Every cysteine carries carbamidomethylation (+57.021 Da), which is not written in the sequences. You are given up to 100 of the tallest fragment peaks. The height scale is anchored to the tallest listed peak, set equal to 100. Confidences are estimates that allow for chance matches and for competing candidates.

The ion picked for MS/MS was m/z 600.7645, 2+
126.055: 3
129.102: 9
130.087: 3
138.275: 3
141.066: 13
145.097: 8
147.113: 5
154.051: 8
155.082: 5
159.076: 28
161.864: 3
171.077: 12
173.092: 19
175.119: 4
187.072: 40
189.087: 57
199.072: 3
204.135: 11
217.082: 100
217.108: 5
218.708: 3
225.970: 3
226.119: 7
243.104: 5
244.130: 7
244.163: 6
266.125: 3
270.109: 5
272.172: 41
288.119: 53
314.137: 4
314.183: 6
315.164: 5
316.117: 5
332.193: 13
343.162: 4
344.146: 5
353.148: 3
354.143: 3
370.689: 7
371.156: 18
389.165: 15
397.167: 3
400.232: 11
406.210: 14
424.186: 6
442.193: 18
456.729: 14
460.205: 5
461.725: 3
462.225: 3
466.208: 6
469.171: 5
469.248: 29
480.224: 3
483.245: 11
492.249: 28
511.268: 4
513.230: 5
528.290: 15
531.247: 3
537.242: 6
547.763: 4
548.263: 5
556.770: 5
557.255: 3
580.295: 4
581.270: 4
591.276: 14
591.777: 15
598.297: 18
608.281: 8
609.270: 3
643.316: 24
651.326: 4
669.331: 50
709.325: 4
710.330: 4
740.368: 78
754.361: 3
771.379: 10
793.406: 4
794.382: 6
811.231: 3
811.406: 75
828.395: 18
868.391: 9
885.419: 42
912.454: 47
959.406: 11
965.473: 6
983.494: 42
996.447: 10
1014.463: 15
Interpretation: GEEGGQDQQPR
ID confidence: 0.99
Molecular formula: C46H73N17O21
Bond coverage: 9 of 10
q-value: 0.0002
Measured neutral mass: 1199.514 Da
Marked peaks: 175.119 [y1]; 272.172 [y2]; 400.232 [y3]; 528.290 [y4]; 643.316 [y5]; 771.379 [y6]; 828.395 [y7]; 885.419 [y8]; 1014.463 [y9]; 187.072 [b2]; 316.117 [b3]; 511.268 [y4-NH3]; 868.391 [y8-NH3]; 996.447 [y9-H2O]; 159.076 [a2]; 288.119 [a3]

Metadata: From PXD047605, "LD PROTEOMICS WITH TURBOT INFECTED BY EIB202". Material from Scophthalmus maximus was analysed. The sample: material: liver lipid droplets; time: 48 hours post-injection; treatment: PBS injection (control). Digestion protease: trypsin. Peptides were fragmented with HCD and the spectra were recorded on Q Exactive HF.